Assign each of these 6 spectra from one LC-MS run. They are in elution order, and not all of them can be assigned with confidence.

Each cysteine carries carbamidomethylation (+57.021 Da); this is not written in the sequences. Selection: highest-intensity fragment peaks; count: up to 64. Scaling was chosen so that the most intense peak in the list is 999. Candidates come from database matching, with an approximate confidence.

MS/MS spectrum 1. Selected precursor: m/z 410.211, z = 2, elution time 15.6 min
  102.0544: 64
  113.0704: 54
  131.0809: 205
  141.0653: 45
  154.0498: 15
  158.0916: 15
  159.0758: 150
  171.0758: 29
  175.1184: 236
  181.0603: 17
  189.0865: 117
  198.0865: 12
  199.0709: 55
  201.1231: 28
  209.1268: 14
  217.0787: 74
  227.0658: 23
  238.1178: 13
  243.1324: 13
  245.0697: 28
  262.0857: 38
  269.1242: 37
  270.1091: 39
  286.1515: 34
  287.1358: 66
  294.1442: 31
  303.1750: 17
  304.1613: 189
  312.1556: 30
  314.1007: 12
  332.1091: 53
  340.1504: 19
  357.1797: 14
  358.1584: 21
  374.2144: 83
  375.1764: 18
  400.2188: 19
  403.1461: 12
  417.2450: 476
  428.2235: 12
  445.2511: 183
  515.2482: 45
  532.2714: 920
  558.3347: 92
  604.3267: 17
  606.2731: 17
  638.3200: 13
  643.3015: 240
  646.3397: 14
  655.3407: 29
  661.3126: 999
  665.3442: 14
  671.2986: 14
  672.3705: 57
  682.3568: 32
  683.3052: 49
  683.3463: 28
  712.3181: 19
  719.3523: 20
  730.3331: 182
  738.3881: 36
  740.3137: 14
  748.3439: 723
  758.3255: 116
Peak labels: y1+ (175.1184); y2+ (303.1750); y3+ (374.2144); y4+ (445.2511); y5+ (558.3347); y6+ (672.3705); b2+ (262.0857); y1-NH3+ (158.0916); y2-NH3+ (286.1515); y4-NH3+ (428.2235); b2-CH4SO+ (198.0865)
Proposed peptide: M[Oxidation]NLAAQR (probable, 90%)
Molecular formula: C32H58N12O11S
Measured neutral mass: 818.407 Da

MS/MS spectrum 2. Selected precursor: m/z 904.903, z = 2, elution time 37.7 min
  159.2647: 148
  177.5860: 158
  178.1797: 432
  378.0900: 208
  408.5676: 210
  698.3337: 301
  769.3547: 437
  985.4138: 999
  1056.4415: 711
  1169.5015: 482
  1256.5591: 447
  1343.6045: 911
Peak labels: y7+ (769.3547); y9+ (985.4138); y10+ (1056.4415); y12+ (1256.5591); y13+ (1343.6045)
Proposed peptide: YSSQSSLASEASSSFDR (probable, 90%)
Molecular formula: C74H113N21O32
Measured neutral mass: 1807.791 Da

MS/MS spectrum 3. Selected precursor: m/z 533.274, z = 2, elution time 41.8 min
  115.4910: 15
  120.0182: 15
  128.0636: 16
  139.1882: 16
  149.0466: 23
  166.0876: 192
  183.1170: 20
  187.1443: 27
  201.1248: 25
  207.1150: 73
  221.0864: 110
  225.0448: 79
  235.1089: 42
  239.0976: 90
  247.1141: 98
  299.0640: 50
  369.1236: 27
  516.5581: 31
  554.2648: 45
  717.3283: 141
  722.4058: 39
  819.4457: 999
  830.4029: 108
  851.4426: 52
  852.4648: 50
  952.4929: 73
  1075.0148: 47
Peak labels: y7+ (819.4457); b2+ (247.1141); int SL (201.1248)
Proposed peptide: VM[Oxidation]PASLFER (uncertain, 45%)
Measured neutral mass: 1064.533 Da

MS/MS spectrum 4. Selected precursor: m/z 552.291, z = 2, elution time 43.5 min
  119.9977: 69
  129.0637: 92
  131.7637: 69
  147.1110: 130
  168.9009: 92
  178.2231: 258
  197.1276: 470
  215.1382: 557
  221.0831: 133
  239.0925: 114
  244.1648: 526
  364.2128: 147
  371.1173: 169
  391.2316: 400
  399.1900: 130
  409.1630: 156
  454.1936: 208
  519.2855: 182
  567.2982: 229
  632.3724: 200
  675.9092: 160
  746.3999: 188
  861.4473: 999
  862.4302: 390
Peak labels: y1+ (147.1110); y2+ (244.1648); y3+ (391.2316); y4+ (519.2855); y5+ (632.3724); y7+ (861.4473); b4-H2O+ (454.1936); a2+ (215.1382)
Proposed peptide: EIDNLQFPK (secure, 99%)
Molecular formula: C50H78N12O16
Measured neutral mass: 1102.567 Da

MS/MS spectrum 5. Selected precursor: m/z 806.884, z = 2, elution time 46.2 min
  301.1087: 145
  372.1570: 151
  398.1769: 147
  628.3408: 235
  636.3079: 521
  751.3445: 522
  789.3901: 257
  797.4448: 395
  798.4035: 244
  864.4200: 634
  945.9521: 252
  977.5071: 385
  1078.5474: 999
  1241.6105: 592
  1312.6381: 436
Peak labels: y5+ (636.3079); y6+ (751.3445); y7+ (864.4200); y8+ (977.5071); y9+ (1078.5474); y10+ (1241.6105); y11+ (1312.6381); b3+ (301.1087); b4+ (372.1570)
Proposed peptide: GDQAYTLLDSPNYR (secure, 99%)
Molecular formula: C70H105N19O25
Measured neutral mass: 1611.753 Da

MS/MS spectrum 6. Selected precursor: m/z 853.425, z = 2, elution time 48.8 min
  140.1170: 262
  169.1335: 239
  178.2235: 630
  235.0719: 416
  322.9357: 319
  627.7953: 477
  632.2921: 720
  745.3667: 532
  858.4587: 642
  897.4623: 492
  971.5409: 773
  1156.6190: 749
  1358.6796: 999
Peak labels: y6+ (632.2921); y8+ (858.4587); y9+ (971.5409); y11+ (1156.6190); y13+ (1358.6796); b2+ (235.0719); b9-CH4SO+ (897.4623)
Proposed peptide: SM[Oxidation]LDSGQLLIVEGDGR (probable, 90%)
Molecular formula: C70H120N20O27S
Measured neutral mass: 1704.835 Da

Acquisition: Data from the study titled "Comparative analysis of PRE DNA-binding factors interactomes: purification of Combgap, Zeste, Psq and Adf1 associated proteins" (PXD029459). The sample was sourced from Drosophila melanogaster. Sample details: strain: S2 cells; material: nuclear extract; extract: immunoprecipitation eluate. Protease for the digest: trypsin. Spectrometer: Orbitrap Fusion Lumos.